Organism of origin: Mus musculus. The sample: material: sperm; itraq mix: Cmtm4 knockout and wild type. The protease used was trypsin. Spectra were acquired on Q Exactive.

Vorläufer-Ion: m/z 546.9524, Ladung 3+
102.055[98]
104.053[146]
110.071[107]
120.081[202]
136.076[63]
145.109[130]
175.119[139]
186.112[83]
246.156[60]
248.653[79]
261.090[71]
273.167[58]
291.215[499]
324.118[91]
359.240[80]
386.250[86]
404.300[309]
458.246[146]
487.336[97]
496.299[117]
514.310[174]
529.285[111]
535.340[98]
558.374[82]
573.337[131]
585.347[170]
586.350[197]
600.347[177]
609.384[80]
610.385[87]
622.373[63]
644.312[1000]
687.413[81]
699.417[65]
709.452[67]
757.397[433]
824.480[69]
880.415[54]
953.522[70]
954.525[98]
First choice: [iTRAQ4plex]-QNAADIMEAM[Oxidation]LK[iTRAQ4plex] (confidence 55%); else [iTRAQ4plex]-QNAADIM[Oxidation]EAMLK[iTRAQ4plex] (confidence 45%)
Localization is not certain.
Neutral mass: 1637.835 Da
Ions assigned (best match):
* 102.055 = Imm-E
* 104.053 = Imm-M
* 145.109 = whole tag
* 261.090 = ME internal
* 273.167 = b1
* 291.215 = y1
* 404.300 = y2
* 458.246 = b3
* 487.336 = y3-CH4SO
* 529.285 = b4
* 558.374 = y4-CH4SO
* 622.373 = y4
* 644.312 = b5
* 687.413 = y5-CH4SO
* 757.397 = b6